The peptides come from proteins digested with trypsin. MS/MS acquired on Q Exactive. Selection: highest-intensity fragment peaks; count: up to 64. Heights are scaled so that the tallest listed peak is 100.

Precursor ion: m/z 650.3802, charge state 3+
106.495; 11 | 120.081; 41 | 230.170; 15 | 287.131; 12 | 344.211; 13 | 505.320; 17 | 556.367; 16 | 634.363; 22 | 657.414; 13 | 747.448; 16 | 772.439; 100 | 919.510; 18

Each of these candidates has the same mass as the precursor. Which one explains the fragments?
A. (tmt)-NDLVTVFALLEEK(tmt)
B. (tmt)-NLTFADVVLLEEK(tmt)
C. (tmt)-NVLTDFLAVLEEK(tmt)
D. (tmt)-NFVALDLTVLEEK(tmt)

C

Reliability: very high
Ions assigned: 505.320 y2 +EK(tmt) | 634.363 y3 +E | 747.448 y4 +L | 344.211 b1 +(tmt)-N | 556.367 b3 +VL | 657.414 b4 +T | 772.439 b5 +D | 919.510 b6 +F | 120.081 imm F | 230.170 cleaved tag